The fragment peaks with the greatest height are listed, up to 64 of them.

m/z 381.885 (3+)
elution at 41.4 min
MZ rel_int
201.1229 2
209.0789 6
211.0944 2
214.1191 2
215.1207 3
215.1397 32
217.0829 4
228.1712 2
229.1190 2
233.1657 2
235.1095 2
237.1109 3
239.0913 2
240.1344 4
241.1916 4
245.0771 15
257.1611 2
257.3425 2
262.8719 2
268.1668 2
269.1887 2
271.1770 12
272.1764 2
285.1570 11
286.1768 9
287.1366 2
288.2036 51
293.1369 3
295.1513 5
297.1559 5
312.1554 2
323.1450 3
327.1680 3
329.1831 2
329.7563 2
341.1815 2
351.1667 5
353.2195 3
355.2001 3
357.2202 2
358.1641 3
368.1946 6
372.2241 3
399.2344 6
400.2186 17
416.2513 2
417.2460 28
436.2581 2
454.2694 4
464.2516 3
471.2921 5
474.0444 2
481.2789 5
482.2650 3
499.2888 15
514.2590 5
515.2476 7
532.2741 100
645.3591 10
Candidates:
#1 TIANVIDEIR, probability 99%
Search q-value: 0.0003
Observed mass: 1142.633 Da
Residues the ladder does not order: T1-I2, I9-R10
Interpreted peaks:
internal ID-CO	201.1229
internal NV	214.1191
b2+	215.1397
internal DE-CO	217.0829
internal ID	229.1190
internal DE	245.0771
b3-H2O+	268.1668
y2-NH3+	271.1770
internal ANV	285.1570
b3+	286.1768
y2+	288.2036
internal IDE	358.1641
a4+	372.2241
y3-H2O+	399.2344
b4+	400.2186
y3+	417.2460
a5+	471.2921
b5-H2O+	481.2789
b5-NH3+	482.2650
b5+	499.2888
y4-H2O+	514.2590
y4-NH3+	515.2476
y4+	532.2741
y5+	645.3591

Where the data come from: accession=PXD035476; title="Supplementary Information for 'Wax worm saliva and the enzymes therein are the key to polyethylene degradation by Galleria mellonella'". The sample analysed here came from Galleria mellonella. Proteins were digested with trypsin. The mass spectrometer used for acquisition was Q Exactive HF.